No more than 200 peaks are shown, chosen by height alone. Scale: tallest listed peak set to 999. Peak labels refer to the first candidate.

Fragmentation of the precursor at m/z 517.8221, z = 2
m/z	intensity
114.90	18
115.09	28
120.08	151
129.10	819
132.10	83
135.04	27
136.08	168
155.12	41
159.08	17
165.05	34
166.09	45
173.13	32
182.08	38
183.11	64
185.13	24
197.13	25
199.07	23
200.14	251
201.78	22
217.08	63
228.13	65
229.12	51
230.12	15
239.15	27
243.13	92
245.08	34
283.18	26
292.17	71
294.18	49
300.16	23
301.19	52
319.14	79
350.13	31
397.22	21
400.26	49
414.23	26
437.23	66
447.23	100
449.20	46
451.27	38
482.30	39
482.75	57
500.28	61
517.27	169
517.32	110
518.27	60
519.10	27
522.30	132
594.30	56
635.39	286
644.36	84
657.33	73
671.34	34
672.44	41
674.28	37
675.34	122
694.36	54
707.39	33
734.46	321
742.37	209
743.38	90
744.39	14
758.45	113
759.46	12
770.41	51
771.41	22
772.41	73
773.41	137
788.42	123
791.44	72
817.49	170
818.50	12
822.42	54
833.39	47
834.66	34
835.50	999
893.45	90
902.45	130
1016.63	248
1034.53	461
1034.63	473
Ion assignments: y1 at 182.08, y3 at 451.27, y4 at 522.30, y5 at 635.39, y6 at 734.46, y7 at 835.50, y8++ at 482.30, b2 at 200.14, b3 at 301.19, b4 at 400.26, y7-H2O at 817.49, b2-NH3 at 183.11, b3-H2O at 283.18, prec at 1034.63, Y immonium at 136.08, y7-H2O isotope at 818.50
Match: AKTVLAIRY, probability 99%
PTMs: none
Formula: C48H83N13O12
Monoisotopic mass: 1033.6284 Da
Mass error: +1.2 ppm
Explained intensity: 37%
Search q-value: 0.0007
Protein's organism: Homo sapiens
Measured neutral mass: 1033.630 Da

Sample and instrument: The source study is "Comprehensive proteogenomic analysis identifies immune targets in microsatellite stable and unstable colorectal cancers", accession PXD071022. The sample under study is from Homo sapiens. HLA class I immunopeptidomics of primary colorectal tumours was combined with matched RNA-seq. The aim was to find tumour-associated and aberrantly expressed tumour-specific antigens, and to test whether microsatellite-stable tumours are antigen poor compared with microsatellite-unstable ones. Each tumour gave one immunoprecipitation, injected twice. Sample conditions: material: primary tumor tissue (colon); clinical group: colorectal adenocarcinoma; extract: HLA class I peptides (W6/32 immunoprecipitation). The peptides were not produced by a protease digestion step. These spectra were measured on Orbitrap Ascend.